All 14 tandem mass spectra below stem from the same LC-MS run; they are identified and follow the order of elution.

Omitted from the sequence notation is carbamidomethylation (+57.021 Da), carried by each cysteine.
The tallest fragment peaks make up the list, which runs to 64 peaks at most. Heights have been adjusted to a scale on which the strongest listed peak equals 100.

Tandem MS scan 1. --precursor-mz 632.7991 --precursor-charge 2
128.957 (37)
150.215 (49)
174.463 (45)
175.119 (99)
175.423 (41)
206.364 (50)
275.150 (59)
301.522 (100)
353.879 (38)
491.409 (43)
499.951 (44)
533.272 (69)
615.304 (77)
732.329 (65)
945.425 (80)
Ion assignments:
175.119,y1 +R
533.272,y5
945.425,y9
732.329,b6
Sequences that fit:
1. RYPEADGTAER: high, 90%

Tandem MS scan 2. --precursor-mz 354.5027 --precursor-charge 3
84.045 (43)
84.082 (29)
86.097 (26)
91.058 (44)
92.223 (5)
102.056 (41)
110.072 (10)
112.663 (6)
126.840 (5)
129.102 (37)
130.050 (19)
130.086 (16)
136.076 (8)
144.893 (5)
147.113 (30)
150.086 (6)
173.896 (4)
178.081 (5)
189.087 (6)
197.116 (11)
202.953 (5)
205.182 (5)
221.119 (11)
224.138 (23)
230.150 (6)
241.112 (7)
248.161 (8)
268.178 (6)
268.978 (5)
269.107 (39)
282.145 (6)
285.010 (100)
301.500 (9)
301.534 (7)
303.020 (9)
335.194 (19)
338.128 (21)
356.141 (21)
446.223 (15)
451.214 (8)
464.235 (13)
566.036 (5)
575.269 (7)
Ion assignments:
147.113,y1 +K
248.161,y2 +T
335.194,y3 +S
464.235,y4 +E
269.107,b2 +MH
356.141,b3 +S
129.102,y1-H2O
130.086,y1-NH3
230.150,y2-H2O
446.223,y4-H2O
575.269,y5-H2O
338.128,b3-H2O
451.214,b4-H2O
241.112,a2
84.045,imm. E-H2O
84.082,imm. K-NH3
86.097,imm. L/I
102.056,imm. E
110.072,imm. H
Sequences that fit:
1. MHSLEESTK: very high, 99%

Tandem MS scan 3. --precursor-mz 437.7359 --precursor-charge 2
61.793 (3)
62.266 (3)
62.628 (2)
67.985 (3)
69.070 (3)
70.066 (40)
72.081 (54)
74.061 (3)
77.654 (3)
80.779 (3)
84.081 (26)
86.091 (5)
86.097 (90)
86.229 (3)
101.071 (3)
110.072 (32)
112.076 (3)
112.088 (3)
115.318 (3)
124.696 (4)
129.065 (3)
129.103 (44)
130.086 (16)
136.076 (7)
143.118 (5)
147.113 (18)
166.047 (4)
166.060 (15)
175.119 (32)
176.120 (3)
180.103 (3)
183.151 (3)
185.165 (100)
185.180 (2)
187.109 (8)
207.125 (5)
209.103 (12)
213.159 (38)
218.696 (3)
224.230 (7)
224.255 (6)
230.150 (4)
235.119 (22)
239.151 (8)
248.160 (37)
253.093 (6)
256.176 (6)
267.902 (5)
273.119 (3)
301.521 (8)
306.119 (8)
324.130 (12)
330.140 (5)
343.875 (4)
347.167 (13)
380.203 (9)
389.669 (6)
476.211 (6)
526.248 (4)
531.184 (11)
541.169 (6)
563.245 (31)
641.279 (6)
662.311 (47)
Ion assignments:
175.119,y1 +R
347.167,y3 +GD
476.211,y4 +E
563.245,y5 +S
662.311,y6 +V
213.159,b2 +VI
273.119,y2-NH3
330.140,y3-NH3
185.165,a2
187.109,internal-VS
72.081,imm. V
86.097,imm. L/I
112.088,imm. R-NH3
176.120,y1 iso1
Sequences that fit:
1. VIVSEGDR: very high, 98%

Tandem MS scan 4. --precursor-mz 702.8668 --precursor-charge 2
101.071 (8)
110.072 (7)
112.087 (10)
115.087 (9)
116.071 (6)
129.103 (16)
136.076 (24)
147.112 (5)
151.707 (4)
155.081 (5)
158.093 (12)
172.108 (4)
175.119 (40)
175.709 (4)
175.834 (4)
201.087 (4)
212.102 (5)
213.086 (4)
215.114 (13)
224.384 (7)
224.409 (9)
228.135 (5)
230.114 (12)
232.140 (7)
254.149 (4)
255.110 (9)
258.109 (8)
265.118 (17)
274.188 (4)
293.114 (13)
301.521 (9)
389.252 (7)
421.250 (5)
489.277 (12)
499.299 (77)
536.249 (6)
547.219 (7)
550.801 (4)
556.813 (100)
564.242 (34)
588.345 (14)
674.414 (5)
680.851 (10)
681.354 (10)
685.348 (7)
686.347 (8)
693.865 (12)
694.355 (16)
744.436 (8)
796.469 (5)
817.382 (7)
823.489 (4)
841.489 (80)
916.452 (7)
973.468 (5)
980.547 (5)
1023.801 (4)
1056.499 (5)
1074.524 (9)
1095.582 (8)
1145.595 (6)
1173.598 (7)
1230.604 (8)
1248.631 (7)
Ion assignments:
175.119,y1 +R
232.140,y2 +G
489.277,y5 +GTV
588.345,y6 +V
744.436,y8 +GV
841.489,y9 +P
421.250,y9^2
499.299,y10^2 +R
556.813,y11^2 +D
293.114,b2 +YE
564.242,b4 +DR
817.382,b7 +PGV
916.452,b8 +V
973.468,b9 +G
1074.524,b10 +T
1173.598,b11 +V
1230.604,b12 +G
158.093,y1-NH3
215.114,y2-NH3
823.489,y9-H2O
1095.582,y11-NH3
547.219,b4-NH3
1056.499,b10-H2O
265.118,a2
536.249,a4
1145.595,a11
693.865,prec-H2O^2
694.355,prec-NH3^2
155.081,internal-PG
254.149,internal-PGV
112.087,imm. R-NH3
136.076,imm. Y
Sequences that fit:
1. YEDRPGVVGTVGR: very high, 99%

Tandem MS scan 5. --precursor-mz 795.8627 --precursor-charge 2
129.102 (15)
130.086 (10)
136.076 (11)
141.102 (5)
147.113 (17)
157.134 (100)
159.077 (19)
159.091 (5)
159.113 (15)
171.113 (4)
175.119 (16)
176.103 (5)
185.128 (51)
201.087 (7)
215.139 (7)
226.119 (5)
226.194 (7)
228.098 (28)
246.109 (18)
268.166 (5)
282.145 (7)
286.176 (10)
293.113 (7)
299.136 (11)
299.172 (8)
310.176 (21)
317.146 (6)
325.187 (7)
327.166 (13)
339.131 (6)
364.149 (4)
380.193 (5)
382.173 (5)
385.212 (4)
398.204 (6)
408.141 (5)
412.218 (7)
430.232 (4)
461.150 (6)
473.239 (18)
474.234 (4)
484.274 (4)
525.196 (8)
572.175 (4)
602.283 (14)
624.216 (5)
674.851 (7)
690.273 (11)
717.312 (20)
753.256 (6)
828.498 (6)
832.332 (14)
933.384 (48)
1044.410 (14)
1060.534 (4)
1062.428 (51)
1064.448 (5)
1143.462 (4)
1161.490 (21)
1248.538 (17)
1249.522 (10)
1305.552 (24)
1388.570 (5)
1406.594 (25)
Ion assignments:
147.113,y1 +K
310.176,y2 +Y
473.239,y3 +Y
602.283,y4 +E
717.312,y5 +D
832.332,y6 +D
933.384,y7 +T
1062.428,y8 +E
1161.490,y9 +V
1248.538,y10 +S
1305.552,y11 +G
1406.594,y12 +T
185.128,b2 +AI
286.176,b3 +T
430.232,b5 +GS
129.102,y1-H2O
130.086,y1-NH3
1044.410,y8-H2O
268.166,b3-H2O
325.187,b4-H2O
412.218,b5-H2O
157.134,a2
159.077,internal-TG
215.139,internal-IT
228.098,internal-TGS-H2O
246.109,internal-TGS
293.113,internal-EY
408.141,internal-DEY
461.150,internal-ETDD
136.076,imm. Y
Sequences that fit:
1. AITGSVETDDEYYK: very high, 99%

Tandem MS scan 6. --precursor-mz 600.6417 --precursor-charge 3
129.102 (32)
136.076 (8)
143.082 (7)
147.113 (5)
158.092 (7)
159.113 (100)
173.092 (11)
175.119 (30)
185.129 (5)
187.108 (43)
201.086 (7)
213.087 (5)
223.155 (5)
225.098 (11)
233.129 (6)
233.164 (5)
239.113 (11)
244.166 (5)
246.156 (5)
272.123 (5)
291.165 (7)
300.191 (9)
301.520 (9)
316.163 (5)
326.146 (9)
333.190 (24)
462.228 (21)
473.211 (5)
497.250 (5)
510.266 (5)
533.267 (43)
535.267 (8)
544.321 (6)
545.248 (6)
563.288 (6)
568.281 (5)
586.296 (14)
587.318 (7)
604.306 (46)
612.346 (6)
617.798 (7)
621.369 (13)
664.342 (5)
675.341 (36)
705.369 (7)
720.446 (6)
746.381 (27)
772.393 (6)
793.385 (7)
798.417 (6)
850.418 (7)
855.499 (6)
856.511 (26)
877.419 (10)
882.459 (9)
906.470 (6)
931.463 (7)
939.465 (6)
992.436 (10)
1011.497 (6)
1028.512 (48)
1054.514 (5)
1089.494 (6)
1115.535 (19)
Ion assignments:
175.119,y1 +R
333.190,y3 +AS
462.228,y4 +E
533.267,y5 +A
604.306,y6 +A
675.341,y7 +A
746.381,y8 +A
931.463,y10 +GQ
1028.512,y11 +P
1115.535,y12 +S
187.108,b2 +SV
300.191,b3 +L
772.393,b7
563.288,b11^2
158.092,y1-NH3
316.163,y3-NH3
586.296,y6-H2O
1011.497,y11-NH3
617.798,y13-H2O^2
159.113,a2
143.082,internal-AA
173.092,internal-AE-CO
201.086,internal-AE
225.098,internal-HS
239.113,internal-TH
272.123,internal-AAE
326.146,internal-THS
473.211,internal-FTHS
Sequences that fit:
1. SVLFTHSPGQAAAAEASR: very high, 99%

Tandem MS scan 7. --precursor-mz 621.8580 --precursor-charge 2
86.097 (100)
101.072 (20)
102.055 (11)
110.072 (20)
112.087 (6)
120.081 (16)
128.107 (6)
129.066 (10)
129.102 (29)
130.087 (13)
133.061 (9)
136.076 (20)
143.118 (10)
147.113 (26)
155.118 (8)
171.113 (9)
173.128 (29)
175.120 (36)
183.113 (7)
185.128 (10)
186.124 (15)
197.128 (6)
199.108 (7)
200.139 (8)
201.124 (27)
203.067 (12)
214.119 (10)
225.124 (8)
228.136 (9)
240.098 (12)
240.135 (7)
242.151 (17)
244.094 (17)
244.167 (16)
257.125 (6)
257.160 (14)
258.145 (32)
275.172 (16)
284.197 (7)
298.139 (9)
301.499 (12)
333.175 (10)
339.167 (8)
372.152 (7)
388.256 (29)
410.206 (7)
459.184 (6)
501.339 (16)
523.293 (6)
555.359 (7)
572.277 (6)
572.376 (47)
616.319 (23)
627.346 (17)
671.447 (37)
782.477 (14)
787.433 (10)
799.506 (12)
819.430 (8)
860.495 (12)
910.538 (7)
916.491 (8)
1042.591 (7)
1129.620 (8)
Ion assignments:
147.113,y1 +K
275.172,y2 +Q
388.256,y3 +L
501.339,y4 +L
572.376,y5 +A
671.447,y6 +V
799.506,y7 +Q
1042.591,y9 +DQ
1129.620,y10 +S
201.124,b2 +LS
129.102,y1-H2O
130.087,y1-NH3
257.160,y2-H2O
258.145,y2-NH3
782.477,y7-NH3
910.538,y8-NH3
183.113,b2-H2O
298.139,b3-H2O
173.128,a2
143.118,internal-VA-CO
171.113,internal-VA
185.128,internal-AL
200.139,internal-QV-CO
203.067,internal-SD
228.136,internal-QV
242.151,internal-LQ
244.094,internal-DQ
257.125,internal-QQ
284.197,internal-VAL
372.152,internal-DQQ
459.184,internal-SDQQ
86.097,imm. L/I
101.072,imm. Q
Sequences that fit:
1. LSDQQVALLQK: very high, 99%

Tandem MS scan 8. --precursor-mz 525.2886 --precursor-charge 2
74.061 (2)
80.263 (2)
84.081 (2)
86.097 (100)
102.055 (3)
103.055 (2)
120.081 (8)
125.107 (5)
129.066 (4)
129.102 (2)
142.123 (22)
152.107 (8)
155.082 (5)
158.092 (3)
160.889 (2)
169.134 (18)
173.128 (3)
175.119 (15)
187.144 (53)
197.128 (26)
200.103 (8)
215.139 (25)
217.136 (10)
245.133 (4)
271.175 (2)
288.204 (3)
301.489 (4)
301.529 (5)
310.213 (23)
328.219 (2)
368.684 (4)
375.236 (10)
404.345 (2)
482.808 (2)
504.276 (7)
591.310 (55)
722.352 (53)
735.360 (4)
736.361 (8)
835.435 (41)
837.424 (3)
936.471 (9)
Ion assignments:
175.119,y1 +R
288.204,y2 +L
375.236,y3 +S
504.276,y4 +E
591.310,y5 +S
722.352,y6 +M
835.435,y7 +L
215.139,b2 +LT
328.219,b3 +L
158.092,y1-NH3
271.175,y2-NH3
197.128,b2-H2O
310.213,b3-H2O
187.144,a2
217.136,internal-LM-CO
245.133,internal-LM
74.061,imm. T
86.097,imm. L/I
102.055,imm. E
Sequences that fit:
1. LTLMSESLR: very high, 99%

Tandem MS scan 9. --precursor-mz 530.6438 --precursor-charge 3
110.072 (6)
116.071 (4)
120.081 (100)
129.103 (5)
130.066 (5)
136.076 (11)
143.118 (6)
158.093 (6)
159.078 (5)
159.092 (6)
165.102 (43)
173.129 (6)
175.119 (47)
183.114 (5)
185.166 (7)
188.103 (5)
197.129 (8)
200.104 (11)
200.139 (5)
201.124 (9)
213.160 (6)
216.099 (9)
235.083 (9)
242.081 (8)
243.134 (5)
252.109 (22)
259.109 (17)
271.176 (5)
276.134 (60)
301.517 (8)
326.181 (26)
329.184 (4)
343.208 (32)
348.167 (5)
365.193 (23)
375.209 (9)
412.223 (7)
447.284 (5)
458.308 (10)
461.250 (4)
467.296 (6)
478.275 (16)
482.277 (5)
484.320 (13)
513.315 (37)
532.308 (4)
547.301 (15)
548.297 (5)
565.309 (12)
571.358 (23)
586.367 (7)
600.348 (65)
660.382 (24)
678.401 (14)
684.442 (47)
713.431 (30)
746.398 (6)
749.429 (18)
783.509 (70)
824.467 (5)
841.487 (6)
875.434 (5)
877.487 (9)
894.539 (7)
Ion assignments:
175.119,y1 +R
343.208,y3 +PA
513.315,y5 +GI
600.348,y6 +S
713.431,y7 +L
841.487,y8 +Q
252.109,b2 +NH
365.193,b3 +L
478.275,b4 +L
565.309,b5 +S
749.429,b7 +LA
877.487,b8 +Q
158.093,y1-NH3
326.181,y3-NH3
824.467,y8-NH3
235.083,b2-NH3
348.167,b3-NH3
461.250,b4-NH3
547.301,b5-H2O
660.382,b6-H2O
173.129,internal-LS-CO
183.114,internal-LS-H2O
200.104,internal-AQ
201.124,internal-LS
329.184,internal-QLS
110.072,imm. H
Sequences that fit:
1. NHLLSLAQLSGIPAR: very high, 99%

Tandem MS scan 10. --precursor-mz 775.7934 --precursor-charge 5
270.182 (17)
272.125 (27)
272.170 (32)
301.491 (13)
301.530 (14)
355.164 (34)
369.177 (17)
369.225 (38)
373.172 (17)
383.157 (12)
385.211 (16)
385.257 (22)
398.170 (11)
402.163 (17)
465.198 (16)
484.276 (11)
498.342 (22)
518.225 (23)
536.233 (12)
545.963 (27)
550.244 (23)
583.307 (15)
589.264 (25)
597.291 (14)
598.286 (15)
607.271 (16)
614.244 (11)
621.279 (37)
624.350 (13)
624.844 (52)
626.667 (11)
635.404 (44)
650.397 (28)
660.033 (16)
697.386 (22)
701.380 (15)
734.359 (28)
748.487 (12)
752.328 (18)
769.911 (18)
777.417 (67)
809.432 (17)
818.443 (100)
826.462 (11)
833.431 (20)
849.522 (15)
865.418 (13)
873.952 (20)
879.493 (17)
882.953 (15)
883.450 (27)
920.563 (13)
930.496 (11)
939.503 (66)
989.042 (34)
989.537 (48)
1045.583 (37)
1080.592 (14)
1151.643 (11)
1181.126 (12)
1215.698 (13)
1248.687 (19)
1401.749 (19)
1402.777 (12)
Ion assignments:
272.170,y2 +PR
385.257,y3 +L
498.342,y4 +L
635.404,y5 +H
748.487,y6 +I
849.522,y7 +T
920.563,y8 +A
1215.698,y11 +GHT
1401.749,y13 +GE
701.380,y13^2
769.911,y14^2 +H
818.443,y15^2 +P
545.963,y15^3
882.953,y16^2 +E
939.503,y17^2 +L
626.667,y17^3
989.042,y18^2 +V
1045.583,y19^2 +L
697.386,y19^3
1181.126,y22^2 +DGV
373.172,b4
536.233,b5 +Y
607.271,b6 +A
809.432,y15-H2O^2
873.952,y16-H2O^2
930.496,y17-H2O^2
355.164,b4-H2O
518.225,b5-H2O
589.264,b6-H2O
752.328,b7-H2O
865.418,b8-H2O
270.182,internal-GVL
272.125,internal-DGV
398.170,internal-YAY
402.163,internal-TGDQ
465.198,internal-ATEY
883.450,y16^2 iso1
989.537,y18^2 iso1
Sequences that fit:
1. AATEYAYLTGDQTEDGVLVLEPHGEGHTATIHLLPR: very high, 99%

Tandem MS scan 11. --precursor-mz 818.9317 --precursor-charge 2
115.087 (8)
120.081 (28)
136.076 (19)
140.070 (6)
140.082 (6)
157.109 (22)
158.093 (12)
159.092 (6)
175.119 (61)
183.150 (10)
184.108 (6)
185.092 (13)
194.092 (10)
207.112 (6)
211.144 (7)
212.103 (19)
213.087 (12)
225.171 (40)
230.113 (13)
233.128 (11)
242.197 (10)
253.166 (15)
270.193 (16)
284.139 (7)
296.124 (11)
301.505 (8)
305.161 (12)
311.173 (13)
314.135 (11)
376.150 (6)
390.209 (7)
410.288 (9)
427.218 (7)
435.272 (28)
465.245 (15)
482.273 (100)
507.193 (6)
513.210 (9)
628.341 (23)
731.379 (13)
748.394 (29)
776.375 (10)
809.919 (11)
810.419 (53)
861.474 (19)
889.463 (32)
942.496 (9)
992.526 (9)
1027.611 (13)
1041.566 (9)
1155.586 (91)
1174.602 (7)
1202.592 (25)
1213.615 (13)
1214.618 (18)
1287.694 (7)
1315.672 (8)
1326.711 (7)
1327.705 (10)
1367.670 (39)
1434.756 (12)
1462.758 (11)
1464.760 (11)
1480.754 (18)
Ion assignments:
175.119,y1 +R
435.272,y3 +LF
748.394,y6 +PSE
992.526,y8 +MI
1155.586,y9 +Y
1367.670,y11 +PD
1480.754,y12 +L
270.193,b2 +RL
482.273,b4 +PD
776.375,b6 +YM
889.463,b7 +I
1202.592,b10 +PSE
1315.672,b11 +L
157.109,y1-H2O
158.093,y1-NH3
305.161,y2-NH3
731.379,y6-NH3
253.166,b2-NH3
465.245,b4-NH3
242.197,a2
1174.602,a10
809.919,prec-H2O^2
810.419,prec-NH3^2
183.150,internal-LP-CO
185.092,internal-PS
211.144,internal-LP
213.087,internal-PD
296.124,internal-PSE-H2O
314.135,internal-PSE
376.150,internal-PDY
427.218,internal-IPSE
507.193,internal-PDYM
120.081,imm. F
136.076,imm. Y
Sequences that fit:
1. RLPDYMIPSELFR: very high, 99%
Another precursor seems to contribute: QTVPWNDFHLGDVSNLPLNER [z=3] - b2 230.113, y5 628.341, y8 942.496, y9 1041.566, y11 1213.615, y12 1326.711

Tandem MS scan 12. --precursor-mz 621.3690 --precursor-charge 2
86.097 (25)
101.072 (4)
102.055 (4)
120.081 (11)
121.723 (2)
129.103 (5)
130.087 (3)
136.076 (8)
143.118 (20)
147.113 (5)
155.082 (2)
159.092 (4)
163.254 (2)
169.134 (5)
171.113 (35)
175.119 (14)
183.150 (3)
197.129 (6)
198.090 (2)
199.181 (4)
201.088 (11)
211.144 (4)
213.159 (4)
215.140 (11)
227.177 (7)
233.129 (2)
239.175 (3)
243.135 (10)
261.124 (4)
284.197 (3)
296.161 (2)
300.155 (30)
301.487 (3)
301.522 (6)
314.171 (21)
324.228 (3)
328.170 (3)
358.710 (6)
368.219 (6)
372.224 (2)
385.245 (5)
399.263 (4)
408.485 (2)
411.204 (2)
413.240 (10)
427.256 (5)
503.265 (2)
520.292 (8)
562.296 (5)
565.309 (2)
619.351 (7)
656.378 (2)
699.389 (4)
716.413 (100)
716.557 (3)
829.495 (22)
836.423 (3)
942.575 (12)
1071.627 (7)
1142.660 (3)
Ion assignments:
175.119,y1 +R
520.292,y4 +MTL
716.413,y6 +PV
358.710,y6^2
829.495,y7 +L
942.575,y8 +L
1071.627,y9 +E
1142.660,y10 +A
171.113,b2 +VA
300.155,b3 +E
413.240,b4 +L
372.224,y3-NH3
503.265,y4-NH3
699.389,y6-NH3
143.118,a2
385.245,a4
169.134,internal-PV-CO
183.150,internal-LP-CO
197.129,internal-PV
199.181,internal-LL-CO
201.088,internal-AE
211.144,internal-LP
215.140,internal-TL
227.177,internal-LL
243.135,internal-EL
296.161,internal-AEL-H2O
314.171,internal-AEL
324.228,internal-LLP
328.170,internal-PVM
427.256,internal-AELL
86.097,imm. L/I
102.055,imm. E
Sequences that fit:
1. VAELLPVMTLR: very high, 99%

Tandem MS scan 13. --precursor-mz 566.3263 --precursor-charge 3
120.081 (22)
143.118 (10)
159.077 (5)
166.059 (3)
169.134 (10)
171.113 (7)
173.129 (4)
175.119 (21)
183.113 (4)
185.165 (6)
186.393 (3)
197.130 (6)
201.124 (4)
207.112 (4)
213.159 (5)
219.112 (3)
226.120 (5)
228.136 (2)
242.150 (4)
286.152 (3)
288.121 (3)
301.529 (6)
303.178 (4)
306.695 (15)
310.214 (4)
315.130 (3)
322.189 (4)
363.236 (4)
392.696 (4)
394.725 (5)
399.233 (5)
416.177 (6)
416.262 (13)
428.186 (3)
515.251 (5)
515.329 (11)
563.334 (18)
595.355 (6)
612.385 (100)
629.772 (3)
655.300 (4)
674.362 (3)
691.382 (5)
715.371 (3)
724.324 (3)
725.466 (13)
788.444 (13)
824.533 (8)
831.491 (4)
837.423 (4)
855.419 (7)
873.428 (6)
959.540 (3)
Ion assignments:
175.119,y1 +R
303.178,y2 +Q
416.262,y3 +L
515.329,y4 +V
612.385,y5 +P
306.695,y5^2
725.466,y6 +L
363.236,y6^2
824.533,y7 +V
159.077,b2 +TG
288.121,b3 +E
416.177,b4 +Q
515.251,b5 +V
715.371,b7 +SL
873.428,b9 +SA
286.152,y2-NH3
399.233,y3-NH3
595.355,y5-NH3
855.419,b9-H2O
143.118,internal-AV-CO
169.134,internal-PV-CO
171.113,internal-AV
173.129,internal-SL-CO
183.113,internal-SL-H2O
185.165,internal-VL-CO
197.130,internal-PV
201.124,internal-SL
213.159,internal-VL
228.136,internal-QV
242.150,internal-LQ
310.214,internal-VLP
315.130,internal-GEQ
Sequences that fit:
1. TGEQVSLSAVLPVLQR: very high, 99%

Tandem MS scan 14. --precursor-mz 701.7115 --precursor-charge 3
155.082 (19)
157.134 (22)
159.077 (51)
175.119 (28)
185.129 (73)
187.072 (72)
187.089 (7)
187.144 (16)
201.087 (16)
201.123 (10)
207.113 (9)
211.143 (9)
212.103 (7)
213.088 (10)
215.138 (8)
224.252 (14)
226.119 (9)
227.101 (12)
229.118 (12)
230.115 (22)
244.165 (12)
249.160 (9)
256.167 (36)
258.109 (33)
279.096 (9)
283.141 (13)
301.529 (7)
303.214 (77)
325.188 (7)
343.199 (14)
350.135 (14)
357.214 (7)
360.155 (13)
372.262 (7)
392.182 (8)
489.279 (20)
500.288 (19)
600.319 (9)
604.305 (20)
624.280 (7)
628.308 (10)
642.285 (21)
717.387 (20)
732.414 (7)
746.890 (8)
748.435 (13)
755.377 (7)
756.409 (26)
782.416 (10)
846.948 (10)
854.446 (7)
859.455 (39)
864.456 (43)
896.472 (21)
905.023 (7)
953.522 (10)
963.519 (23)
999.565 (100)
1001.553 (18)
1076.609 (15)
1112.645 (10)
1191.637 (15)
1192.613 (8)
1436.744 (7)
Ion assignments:
244.165,y2 +PK
372.262,y3 +K
732.414,y6 +TCV
999.565,y9 +PGI
500.288,y9^2
1112.645,y10 +I
187.072,b2 +DA
258.109,b3 +A
159.077,a2
230.115,a3
325.188,internal-LTQ-H2O
343.199,internal-LTQ
350.135,internal-AYD
392.182,internal-YDL
Sequences that fit:
1. DAAYDLLTQIPGITCVKPK: high, 90%
Another precursor seems to contribute: IAAEPGAGPFDLVFIDADKR [z=3] - y1 175.119, b2 185.129, b3 256.167, y2 303.214, y4 489.279, y5 604.305, y6 717.387, y7 864.456, y9 1076.609, y10 1191.637

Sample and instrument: Material from Streptomyces peucetius subsp. caesius was analysed. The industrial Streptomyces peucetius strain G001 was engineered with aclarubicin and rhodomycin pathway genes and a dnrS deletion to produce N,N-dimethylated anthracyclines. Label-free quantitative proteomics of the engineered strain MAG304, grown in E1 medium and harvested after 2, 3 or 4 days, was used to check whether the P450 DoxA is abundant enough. The peptides come from proteins digested with trypsin. Run on Q Exactive HF, fragmented with HCD.